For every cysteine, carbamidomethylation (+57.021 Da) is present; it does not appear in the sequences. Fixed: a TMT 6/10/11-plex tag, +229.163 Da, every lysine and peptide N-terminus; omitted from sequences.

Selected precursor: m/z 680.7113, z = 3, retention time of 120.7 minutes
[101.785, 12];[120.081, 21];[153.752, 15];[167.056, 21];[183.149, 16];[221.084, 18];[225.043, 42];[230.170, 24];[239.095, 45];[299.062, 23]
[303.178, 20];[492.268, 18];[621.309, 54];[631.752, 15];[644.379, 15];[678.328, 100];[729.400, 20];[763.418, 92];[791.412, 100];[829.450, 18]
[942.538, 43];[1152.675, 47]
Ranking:
- FDEGLPPILNALEVAGR [firm, 99%]
Mods: only the fixed ones; Elemental formula: C90[13C]4H151N22[15N]O27; Theoretical neutral mass: 2039.1254 Da; Intensity explained: 71%; Species: Danio rerio; Cleavage: one end was not made by the enzyme; Order taken from the database: F1-D2, P7-I8, N10-A11, L12-V14, A15-R17
What each peak is: 120.081 Imm-F, 230.170 intact tag, 303.178 y3, 492.268 b2, 621.309 b3, 644.379 y6, 678.328 b4, 763.418 a5, 791.412 b5, 829.450 y8, 942.538 y9, 1152.675 y11

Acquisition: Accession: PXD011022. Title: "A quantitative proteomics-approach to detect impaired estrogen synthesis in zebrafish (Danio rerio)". The material is from Danio rerio. Recorded for this sample: material: liver; time: 21 days exposure. The proteins were cleaved with trypsin. The instrument used was Q Exactive.